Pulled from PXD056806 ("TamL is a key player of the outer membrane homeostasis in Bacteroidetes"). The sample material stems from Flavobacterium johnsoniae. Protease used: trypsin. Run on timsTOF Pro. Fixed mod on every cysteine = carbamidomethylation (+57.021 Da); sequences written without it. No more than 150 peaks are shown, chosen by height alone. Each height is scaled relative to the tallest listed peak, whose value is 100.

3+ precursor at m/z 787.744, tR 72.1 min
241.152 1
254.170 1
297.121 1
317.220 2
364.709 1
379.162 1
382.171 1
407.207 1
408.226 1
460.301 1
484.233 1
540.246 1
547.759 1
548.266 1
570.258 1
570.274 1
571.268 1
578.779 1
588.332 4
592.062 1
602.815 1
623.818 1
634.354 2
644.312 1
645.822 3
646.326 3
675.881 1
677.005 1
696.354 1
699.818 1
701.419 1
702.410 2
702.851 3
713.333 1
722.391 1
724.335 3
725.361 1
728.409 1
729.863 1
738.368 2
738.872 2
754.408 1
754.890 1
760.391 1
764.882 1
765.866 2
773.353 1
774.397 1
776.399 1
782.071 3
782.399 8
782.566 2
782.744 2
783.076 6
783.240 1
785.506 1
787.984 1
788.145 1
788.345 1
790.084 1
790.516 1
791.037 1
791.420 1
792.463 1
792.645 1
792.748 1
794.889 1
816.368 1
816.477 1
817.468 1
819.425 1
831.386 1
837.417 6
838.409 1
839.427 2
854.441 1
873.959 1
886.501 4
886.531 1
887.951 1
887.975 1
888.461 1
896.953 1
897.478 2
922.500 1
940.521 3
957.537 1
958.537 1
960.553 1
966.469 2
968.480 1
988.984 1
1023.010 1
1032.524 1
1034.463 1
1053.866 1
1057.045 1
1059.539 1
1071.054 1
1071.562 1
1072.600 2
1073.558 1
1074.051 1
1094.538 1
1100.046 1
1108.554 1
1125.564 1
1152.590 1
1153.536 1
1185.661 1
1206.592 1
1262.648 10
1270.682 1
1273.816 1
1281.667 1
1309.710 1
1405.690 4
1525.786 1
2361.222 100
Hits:
- RYSYPGIEQT(-h2o)LNAANLEAAVAK [40%]
- other [60%]
Measured neutral mass: 2360.210 Da
Assignments: y3 317.220, b3 407.207, b4 570.274, y6 588.332, y13^2 634.354, b11^2 645.822, b11^2 isotope 646.326, y7 701.419, b12^2 702.851, b6 724.335, b13-NH3^2 729.863, b13^2 738.368, b13^2 isotope 738.872, b14-H2O^2 764.882, prec-NH3^3 782.071, b7-H2O 819.425, b7 837.417, y9 886.501, y18-NH3^2 887.975, y10-NH3 940.521, y10 957.537, y10 isotope 958.537, b8 966.469, b19^2 1023.010, b9 1094.538, prec 2361.222